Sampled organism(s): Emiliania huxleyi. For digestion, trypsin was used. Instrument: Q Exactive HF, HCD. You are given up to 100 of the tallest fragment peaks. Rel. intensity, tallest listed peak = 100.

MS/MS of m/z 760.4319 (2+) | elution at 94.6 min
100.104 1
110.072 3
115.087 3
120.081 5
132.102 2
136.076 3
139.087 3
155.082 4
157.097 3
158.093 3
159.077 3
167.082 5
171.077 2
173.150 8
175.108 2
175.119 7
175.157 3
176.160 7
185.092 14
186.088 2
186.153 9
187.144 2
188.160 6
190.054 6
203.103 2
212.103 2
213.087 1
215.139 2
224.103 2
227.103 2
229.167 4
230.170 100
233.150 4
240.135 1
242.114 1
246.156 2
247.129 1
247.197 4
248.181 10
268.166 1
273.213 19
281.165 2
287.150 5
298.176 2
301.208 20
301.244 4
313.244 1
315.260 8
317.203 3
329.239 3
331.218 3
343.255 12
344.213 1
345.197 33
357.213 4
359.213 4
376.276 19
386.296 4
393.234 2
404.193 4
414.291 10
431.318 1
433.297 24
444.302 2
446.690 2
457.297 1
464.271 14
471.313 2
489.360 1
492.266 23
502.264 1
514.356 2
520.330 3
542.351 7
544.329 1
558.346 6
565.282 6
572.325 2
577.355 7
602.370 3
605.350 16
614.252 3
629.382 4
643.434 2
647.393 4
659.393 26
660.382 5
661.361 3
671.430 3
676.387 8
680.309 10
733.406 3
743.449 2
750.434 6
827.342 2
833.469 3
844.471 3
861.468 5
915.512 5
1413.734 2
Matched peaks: {"whole tag": 230.170, "b1": 345.197, "y4": 659.393, "y2": 433.297, "b2": 492.266, "y1": 376.276, "b3": 605.350, "a2": 464.271, "b4": 676.387, "a3": 577.355, "F immonium": 120.081, "y7": 915.512, "b6": 861.468, "b5": 733.406, "y6": 844.471, "a1": 317.203, "a6": 833.469, "y3-H2O": 544.329}
Match: [TMT6plex]-DFIAGQPEGK[TMT6plex], 0.99
Elemental formula: C63[13C]8H112N14[15N]2O20; Backbone bonds with an ion: 8 of 9; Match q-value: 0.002; Observed mass: 1518.849 Da